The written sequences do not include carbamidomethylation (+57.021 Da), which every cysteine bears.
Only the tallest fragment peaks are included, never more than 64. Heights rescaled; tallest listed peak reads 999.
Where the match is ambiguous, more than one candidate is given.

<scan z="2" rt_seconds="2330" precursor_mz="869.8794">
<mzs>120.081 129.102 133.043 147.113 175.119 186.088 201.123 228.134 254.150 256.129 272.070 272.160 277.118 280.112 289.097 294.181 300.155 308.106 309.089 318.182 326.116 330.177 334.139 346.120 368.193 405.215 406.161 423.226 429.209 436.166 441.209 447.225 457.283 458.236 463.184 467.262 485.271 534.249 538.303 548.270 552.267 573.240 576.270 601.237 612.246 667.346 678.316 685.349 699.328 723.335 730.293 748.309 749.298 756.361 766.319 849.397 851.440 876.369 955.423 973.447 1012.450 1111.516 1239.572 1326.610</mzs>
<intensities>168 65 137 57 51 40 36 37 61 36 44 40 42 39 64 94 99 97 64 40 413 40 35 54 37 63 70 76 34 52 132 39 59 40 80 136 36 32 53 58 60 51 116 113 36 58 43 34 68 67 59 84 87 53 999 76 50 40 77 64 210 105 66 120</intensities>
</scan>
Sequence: GTLGGVAECQPGTGQCF, probability 0.90
Mods: only the fixed ones | Formula: C71H111N21O26S2 | Calculated monoisotopic mass: 1737.7451 Da | Error: -0.5 ppm | Explained intensity: 59% | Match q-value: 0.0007 | Protein match: Laminin subunit alpha-5 (LAMA5, O15230) | Species: Homo sapiens | Residues whose order the peaks leave open: G1-L3, G4-V6, A7-E8, C9-Q10, P11-G12, T13-Q15, C16-F17
Peak identities:
m/z 766.319: y7
m/z 326.116: y2
m/z 120.081: imm. F
m/z 133.043: imm. C(cam)
m/z 467.262: b6-H2O
m/z 441.209: int PGTGQ
m/z 601.237: int PGTGQC
m/z 300.155: int VAE
m/z 308.106: y2-H2O
m/z 749.298: y7-NH3
m/z 748.309: y7-H2O
m/z 955.423: b10-H2O
m/z 289.097: int CQ
m/z 973.447: b10
m/z 254.150: b3-H2O
m/z 667.346: b8-H2O
m/z 346.120: int GQC
m/z 538.303: b7-H2O
m/z 436.166: y3-H2O
m/z 186.088: int GQ
m/z 272.160: b3
m/z 876.369: y8-H2O
m/z 228.134: int LGG
m/z 368.193: b5-H2O
m/z 256.129: int PGT
m/z 612.246: y5
m/z 485.271: b6
m/z 685.349: b8

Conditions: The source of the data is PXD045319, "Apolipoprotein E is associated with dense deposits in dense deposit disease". Species of origin: Homo sapiens. Recorded for this sample: material: laser-microdissected glomeruli (FFPE kidney biopsy). Digestion of the proteins employed trypsin.